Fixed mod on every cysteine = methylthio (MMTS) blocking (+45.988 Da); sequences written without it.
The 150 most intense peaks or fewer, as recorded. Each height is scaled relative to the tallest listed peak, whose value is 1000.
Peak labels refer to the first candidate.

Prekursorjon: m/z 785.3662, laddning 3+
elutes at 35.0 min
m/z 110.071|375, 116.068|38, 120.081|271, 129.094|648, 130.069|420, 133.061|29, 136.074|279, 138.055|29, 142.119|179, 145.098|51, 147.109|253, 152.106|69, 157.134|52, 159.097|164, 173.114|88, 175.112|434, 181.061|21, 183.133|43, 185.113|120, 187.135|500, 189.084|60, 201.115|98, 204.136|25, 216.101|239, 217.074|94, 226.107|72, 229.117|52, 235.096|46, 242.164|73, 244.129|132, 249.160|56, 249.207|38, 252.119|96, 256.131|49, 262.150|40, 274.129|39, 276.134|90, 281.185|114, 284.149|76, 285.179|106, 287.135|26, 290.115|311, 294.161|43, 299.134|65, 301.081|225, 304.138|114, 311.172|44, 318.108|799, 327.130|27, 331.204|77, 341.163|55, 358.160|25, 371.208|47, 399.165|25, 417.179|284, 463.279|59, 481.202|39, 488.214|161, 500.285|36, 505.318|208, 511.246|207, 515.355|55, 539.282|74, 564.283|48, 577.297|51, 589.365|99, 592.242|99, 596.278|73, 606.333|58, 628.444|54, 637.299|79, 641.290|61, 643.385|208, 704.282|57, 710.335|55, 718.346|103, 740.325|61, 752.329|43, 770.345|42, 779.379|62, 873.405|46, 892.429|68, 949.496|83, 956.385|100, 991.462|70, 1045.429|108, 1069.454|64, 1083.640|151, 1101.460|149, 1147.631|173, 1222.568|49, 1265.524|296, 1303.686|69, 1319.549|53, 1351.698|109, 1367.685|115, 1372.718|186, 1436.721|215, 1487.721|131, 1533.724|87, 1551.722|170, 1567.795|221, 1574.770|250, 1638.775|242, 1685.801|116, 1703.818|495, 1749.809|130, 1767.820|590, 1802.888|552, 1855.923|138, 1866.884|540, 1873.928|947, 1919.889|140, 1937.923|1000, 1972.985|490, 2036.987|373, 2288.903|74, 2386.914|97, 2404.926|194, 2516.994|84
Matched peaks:
1937.92	y17+
1873.93	y17-CH4SO+
318.11	b2+
1767.82	y15+
1802.89	y16-CH4SO+
1866.88	y16+
1703.82	y15-CH4SO+
1972.99	y18-CH4SO+
2036.99	y18+
290.12	a2+
417.18	b3+
1574.77	y14-CH4SO+
1638.78	y14+
1436.72	y12+
1372.72	y12-CH4SO+
1147.63	y9+
1551.72	y13+
488.21	b4+
1919.89	b17+
1749.81	y15-H2O+
1533.72	y13-H2O+
564.28	y4+
274.13	y4-NH3++
500.29	y4-CH4SO+
358.16	internal-DEL
399.17	b3-H2O+
Assignment: DW[+15.9949]VAVESDSSDALKRDELM[+15.9949]R
Estimated probability: 75%
Lower-ranked matches: -

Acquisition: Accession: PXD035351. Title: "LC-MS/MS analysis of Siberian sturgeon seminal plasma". Biological source: Acipenser baerii. Proteins were cut into peptides with trypsin. Measurements were performed with Orbitrap Exploris 480 as the instrument.